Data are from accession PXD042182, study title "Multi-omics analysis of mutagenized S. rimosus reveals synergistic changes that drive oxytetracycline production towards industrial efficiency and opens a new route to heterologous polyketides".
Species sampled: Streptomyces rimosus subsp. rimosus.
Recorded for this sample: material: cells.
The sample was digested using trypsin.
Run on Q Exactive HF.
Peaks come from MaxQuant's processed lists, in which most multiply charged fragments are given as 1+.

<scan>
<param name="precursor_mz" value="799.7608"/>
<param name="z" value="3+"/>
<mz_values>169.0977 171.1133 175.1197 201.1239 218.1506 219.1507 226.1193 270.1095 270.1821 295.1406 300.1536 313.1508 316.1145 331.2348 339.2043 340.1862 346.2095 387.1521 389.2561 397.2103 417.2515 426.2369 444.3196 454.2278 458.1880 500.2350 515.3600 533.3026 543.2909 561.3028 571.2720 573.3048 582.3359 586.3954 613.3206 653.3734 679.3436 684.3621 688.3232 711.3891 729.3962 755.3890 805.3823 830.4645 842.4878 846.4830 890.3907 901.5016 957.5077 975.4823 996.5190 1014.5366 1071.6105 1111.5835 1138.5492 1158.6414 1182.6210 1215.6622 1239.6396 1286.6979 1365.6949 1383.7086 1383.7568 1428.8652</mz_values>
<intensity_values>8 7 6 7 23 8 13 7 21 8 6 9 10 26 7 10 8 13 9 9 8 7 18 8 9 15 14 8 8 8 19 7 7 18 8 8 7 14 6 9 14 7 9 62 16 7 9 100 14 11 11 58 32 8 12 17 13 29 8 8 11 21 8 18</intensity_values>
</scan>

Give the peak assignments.
169.10 (internal-PA), 171.11 (internal-GI), 201.12 (y2-17), 218.15 (y2), 226.12 (internal-GPA), 270.11 (internal-DGP), 270.18 (b3), 313.15 (internal-SGPA), 316.11 (internal-ADE), 331.23 (y3), 339.20 (internal-GPAL), 387.15 (internal-ADEA), 389.26 (a4), 397.21 (internal-PALD), 417.25 (b4), 444.32 (y4), 454.23 (internal-PALDG), 515.36 (y5), 543.29 (b6-18), 561.30 (b6), 586.40 (y6), 711.39 (b8-18), 729.40 (b8), 830.46 (y8), 842.49 (b9), 901.50 (y9), 957.51 (b10), 996.52 (b11-18), 1014.54 (b11), 1071.61 (y11), 1111.58 (b12), 1158.64 (y12), 1182.62 (b13), 1215.66 (y13), 1239.64 (b14), 1286.70 (y14), 1365.69 (b16-18), 1383.71 (b16), 1383.76 (y15)

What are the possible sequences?
#1 VGIFSGPALDGPAGSGLADEAALLAK | 99%

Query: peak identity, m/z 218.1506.
Peak m/z 218.1506 -> y2: the last 2 residues (AK), charge 1+.

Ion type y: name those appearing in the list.
y2, y3, y4, y5, y6, y8, y9, y11, y12, y13, y14 and y15.

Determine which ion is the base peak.
Peak m/z 901.5016 -> y9: the last 9 residues (ADEAALLAK), charge 1+.

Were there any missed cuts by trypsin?
No, none.